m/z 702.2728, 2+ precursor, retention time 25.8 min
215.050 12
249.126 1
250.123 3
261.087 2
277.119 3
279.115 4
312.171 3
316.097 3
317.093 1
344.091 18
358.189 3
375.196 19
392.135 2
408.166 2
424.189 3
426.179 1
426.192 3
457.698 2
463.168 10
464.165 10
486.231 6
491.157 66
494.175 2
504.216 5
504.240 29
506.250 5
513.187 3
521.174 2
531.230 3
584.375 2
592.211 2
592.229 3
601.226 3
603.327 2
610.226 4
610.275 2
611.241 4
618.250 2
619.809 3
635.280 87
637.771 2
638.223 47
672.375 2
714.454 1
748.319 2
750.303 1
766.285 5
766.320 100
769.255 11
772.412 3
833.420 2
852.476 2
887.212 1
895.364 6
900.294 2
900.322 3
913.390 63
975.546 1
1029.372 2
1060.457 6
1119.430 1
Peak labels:
- 215.05: b2
- 277.12: int(EF)
- 279.12: int(FM)
- 316.10: a3
- 344.09: b3
- 375.20: y3
- 424.19: int(EFF)
- 486.23: y4-H2O
- 491.16: b4
- 504.24: y4
- 521.17: int(MMEE)
- 618.25: y5-NH3
- 635.28: y5
- 638.22: b5
- 748.32: y6-H2O
- 766.32: y6
- 769.26: b6
- 895.36: y7-H2O
- 900.32: b7
- 913.39: y7
- 1060.46: y8
Sequences that fit:
  C(pyrocam)AEFFMMEEAR (likely)
Neutral mass: 1402.531 Da

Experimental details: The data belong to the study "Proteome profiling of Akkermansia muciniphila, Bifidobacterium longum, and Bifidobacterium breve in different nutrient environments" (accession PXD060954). Sample source (organism): Akkermansia muciniphila ATCC BAA-835. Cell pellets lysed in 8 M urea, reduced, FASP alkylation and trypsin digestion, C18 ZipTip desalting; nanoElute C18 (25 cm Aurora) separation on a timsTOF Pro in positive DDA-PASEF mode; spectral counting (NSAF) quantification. Recorded for this sample: strain: ATCC BAA-835; treatment: monoculture; medium: BHI base medium; material: cell pellet; time: 24 h. Digestion was done with trypsin. Instrument: timsTOF Pro.